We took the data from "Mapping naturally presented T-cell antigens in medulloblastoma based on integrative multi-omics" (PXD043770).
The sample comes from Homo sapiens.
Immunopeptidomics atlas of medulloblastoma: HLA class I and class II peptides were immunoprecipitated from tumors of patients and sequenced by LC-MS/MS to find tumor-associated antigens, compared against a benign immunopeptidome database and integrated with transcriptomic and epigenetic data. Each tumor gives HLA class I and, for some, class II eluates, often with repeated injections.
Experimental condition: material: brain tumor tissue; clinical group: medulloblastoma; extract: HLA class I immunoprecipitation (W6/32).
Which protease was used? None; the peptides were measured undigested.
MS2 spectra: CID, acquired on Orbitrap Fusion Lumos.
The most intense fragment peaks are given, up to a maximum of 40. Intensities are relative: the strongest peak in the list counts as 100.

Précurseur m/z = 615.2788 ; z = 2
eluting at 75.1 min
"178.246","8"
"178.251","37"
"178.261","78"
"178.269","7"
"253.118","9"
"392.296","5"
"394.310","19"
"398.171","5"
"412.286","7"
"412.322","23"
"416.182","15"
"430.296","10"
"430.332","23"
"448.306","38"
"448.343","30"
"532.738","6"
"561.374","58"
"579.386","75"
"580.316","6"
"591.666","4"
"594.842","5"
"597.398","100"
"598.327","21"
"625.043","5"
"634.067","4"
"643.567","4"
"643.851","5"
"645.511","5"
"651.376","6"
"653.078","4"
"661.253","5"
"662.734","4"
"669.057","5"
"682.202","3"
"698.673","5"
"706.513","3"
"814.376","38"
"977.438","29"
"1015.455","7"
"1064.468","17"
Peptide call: DVSDHLFYSF
ID confidence: good, 90%
Mods: none
Formula: C58H76N12O18
Bonds covered: 4 of 9
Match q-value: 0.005
Species: Homo sapiens
Measured neutral mass: 1228.543 Da
Residues the ladder does not order: D1-V2, S3-F7
Assignments:
mz,ion
253.118,y2
398.171,y3-H2O
416.182,y3
532.738,b9²⁺
814.376,b7
977.438,b8
1015.455,y8
1064.468,b9